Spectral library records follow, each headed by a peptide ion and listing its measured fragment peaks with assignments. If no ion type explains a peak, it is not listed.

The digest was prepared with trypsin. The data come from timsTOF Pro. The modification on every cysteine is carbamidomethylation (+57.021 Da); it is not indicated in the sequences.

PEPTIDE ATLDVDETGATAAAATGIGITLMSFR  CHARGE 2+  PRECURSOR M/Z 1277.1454
322.186; 3 = y2
409.218; 7 = y3
443.215; 2 = internal LDVD
500.267; 3 = b5
540.261; 4 = y4
615.296; 3 = b6
653.346; 4 = y5
716.340; 4 = a7
744.340; 5 = b7
754.397; 5 = y6
827.367; 6 = b8-H2O
845.385; 6 = b8
867.468; 6 = y7
902.408; 4 = b9
924.491; 31 = y8
973.449; 8 = b10
1056.474; 3 = b11-H2O
1074.504; 5 = b11
1094.610; 5 = y10
1095.611; 6 = y10 13C
1127.510; 7 = b12-H2O
1134.554; 3 = y23++
1195.646; 8 = y11
1198.548; 3 = b13-H2O
1216.575; 5 = b13
1266.695; 9 = y12
1287.618; 3 = b14
1337.723; 5 = y13
1408.746; 2 = y14
2553.272; 100 = prec
Match confidence: 0.99